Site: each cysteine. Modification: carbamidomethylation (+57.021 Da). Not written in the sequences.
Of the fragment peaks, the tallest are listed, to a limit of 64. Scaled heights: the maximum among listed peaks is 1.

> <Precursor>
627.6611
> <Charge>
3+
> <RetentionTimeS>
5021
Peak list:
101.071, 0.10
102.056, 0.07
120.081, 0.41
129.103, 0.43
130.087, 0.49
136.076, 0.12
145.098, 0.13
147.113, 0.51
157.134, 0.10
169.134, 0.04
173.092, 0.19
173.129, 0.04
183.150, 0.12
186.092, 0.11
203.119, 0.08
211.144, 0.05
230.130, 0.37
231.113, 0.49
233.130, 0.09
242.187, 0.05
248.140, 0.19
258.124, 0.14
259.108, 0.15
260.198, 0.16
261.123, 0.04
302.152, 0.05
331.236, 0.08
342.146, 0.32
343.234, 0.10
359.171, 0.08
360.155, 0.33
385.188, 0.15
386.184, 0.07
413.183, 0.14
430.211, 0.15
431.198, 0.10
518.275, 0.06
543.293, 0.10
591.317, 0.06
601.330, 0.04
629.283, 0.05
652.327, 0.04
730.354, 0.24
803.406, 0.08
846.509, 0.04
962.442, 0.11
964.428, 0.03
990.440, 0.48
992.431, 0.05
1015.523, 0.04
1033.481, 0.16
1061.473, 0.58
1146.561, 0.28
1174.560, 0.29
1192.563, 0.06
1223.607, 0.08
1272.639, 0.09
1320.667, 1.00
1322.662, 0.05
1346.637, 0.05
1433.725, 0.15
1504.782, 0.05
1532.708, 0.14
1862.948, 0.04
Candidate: QFTALPYTRPDMEALK
Estimated probability: 99%
Modified residues: none | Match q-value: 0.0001 | Protein match: M3 family oligoendopeptidase (HMPREF9195_00011, A0AA87THH3) | Residues: 8-23 | Observed mass: 1879.961 Da
Peak assignments: {"147.113": "y(1)", "260.198": "y(2)", "331.236": "y(3)", "591.317": "y(5)", "803.406": "y(7)", "1223.607": "y(10)", "1320.667": "y(11)", "1433.725": "y(12)", "1504.782": "y(13)", "129.103": "y(1)-H2O", "130.087": "y(1)-NH3", "242.187": "y(2)-H2O", "652.327": "y(11)-NH3++", "258.124": "b(2)-H2O", "259.108": "b(2)-NH3", "359.171": "b(3)-H2O", "360.155": "b(3)-NH3", "430.211": "b(4)-H2O", "431.198": "b(4)-NH3", "543.293": "b(5)-H2O", "1272.639": "b(11)-H2O", "1532.708": "b(13)-H2O", "101.071": "a(1)", "248.140": "a(2)", "145.098": "int. TA-CO", "173.092": "int. TA", "183.150": "int. LP-CO", "211.144": "int. LP", "233.130": "int. PY-CO", "261.123": "int. PY", "518.275": "int. PYTR", "730.354": "int. PYTRPD", "102.056": "imm. E", "120.081": "imm. F", "136.076": "imm. Y"}

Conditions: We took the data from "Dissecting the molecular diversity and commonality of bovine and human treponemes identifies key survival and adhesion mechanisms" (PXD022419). Protease for the digest: trypsin. The spectra were recorded on Q Exactive.